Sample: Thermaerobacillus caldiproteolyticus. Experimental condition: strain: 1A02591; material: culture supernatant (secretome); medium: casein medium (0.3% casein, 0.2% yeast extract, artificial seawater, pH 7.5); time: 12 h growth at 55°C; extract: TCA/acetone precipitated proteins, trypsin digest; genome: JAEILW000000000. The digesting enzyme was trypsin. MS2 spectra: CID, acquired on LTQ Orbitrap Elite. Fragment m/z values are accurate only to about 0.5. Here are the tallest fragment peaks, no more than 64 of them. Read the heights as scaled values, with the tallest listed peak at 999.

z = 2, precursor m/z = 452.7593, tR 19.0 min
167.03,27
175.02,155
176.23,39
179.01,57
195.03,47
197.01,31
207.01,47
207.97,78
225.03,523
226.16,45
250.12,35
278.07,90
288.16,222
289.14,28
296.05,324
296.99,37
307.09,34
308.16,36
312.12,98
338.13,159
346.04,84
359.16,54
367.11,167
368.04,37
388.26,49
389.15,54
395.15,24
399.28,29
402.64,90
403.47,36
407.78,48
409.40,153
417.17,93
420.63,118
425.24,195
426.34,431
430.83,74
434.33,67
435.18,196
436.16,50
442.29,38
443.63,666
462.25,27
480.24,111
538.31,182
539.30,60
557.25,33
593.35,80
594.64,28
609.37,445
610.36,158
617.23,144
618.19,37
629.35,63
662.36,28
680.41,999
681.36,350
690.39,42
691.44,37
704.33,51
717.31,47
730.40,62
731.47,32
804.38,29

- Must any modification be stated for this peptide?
  Negative.

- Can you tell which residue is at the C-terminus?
  Arginine, written R.

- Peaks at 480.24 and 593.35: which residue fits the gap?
  The gap comes to 113.11. The residue that fits is leucine or isoleucine (L/I), residue mass 113.08.

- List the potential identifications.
  SHAAILHR
Match confidence: firm, 99%
Alternatives: nothing close

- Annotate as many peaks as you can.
  175.02 is y1 +R | 312.12 is y2 +H | 425.24 is y3 +L | 538.31 is y4 +I | 609.37 is y5 +A | 680.41 is y6 +A | 409.40 is y7++ +H | 225.03 is b2 +SH | 296.05 is b3 +A | 367.11 is b4 +A | 480.24 is b5 +I | 593.35 is b6 +L | 730.40 is b7 +H | 662.36 is y6-H2O | 207.01 is b2-H2O | 278.07 is b3-H2O | 462.25 is b5-H2O | 197.01 is a2 | 443.63 is precursor-H2O++ | 368.04 is b4 M+1 | 539.30 is y4 M+1 | 610.36 is y5 M+1 | 681.36 is y6 M+1 | 731.47 is b7 M+1

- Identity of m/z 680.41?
  Peak at m/z 680.41, assigned y6: the last 6 residues (AAILHR), charge 1+.